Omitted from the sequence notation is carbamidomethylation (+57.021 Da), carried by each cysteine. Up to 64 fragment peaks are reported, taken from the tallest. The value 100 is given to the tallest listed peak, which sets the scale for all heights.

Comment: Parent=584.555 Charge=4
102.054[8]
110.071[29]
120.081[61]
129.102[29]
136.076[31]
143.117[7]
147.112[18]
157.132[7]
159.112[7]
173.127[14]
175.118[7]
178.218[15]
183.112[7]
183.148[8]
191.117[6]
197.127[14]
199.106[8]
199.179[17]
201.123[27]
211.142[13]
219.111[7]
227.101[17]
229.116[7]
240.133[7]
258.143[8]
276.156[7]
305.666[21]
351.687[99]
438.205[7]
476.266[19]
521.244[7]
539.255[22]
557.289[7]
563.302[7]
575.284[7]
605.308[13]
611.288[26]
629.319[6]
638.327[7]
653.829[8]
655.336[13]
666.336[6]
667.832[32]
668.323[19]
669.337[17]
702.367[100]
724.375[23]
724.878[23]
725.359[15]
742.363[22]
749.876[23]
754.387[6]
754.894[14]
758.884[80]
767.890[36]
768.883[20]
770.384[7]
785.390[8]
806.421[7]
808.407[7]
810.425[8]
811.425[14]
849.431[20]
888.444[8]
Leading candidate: VSHNTVSLMDHLLSVPETVEK
Probability: 99%
PTMs: none | Monoisotopic mass: 2334.1889 Da | Intensity explained: 65% | Residues whose order the peaks leave open: V1-N4, L8-H11, T18-V19
Matched peaks:
y1 147.112
y2 276.156
y4 476.266
y5 605.308
y6 702.367
y6++ 351.687
y15++ 849.431
b4 438.205
b5 539.255
b6 638.327
b7 725.359
b11++ 611.288
b12++ 667.832
b13++ 724.375
b14++ 767.890
y1-H2O 129.102
y2-H2O 258.143
b5-H2O 521.244
b14-H2O++ 758.884
b15-H2O++ 808.407
a2 159.112
int TV-CO 173.127
int TV-H2O 183.112
int VP 197.127
int PE-CO 199.106
int TV 201.123
int PE 227.101
int VE 229.116
immonium E 102.054
immonium H 110.071
b12++ isotope 668.323
b13++ isotope 724.878

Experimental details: Experimental condition: run type: standard; material: synthetic tryptic peptide pool. Instrument and fragmentation method: Orbitrap Fusion ETD, HCD. No biological sample was used; the peptides were synthesised.